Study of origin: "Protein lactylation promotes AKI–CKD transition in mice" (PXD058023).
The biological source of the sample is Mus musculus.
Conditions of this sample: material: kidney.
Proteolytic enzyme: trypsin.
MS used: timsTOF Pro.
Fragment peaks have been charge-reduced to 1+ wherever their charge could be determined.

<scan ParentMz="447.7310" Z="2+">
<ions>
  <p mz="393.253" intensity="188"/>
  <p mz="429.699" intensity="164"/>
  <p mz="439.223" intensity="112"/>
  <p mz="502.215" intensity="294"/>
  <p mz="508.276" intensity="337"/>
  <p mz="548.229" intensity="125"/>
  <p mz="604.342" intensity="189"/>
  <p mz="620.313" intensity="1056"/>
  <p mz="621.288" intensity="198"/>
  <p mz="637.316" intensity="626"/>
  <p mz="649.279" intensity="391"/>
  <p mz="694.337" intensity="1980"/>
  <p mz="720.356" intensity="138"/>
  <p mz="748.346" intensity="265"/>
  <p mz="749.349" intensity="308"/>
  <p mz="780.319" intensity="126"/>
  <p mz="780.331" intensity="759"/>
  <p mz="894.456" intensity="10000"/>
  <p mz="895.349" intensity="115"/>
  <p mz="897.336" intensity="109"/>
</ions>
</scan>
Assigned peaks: precursor 894.456, y6 694.337, y5 637.316, b5 649.279, y4 508.276, b4 502.215, b6 748.346, a5 621.288, a6 720.356
Candidate: K[Lactyl]GEDFVK (prob. 75%); alternatively another sequence or form (prob. 25%)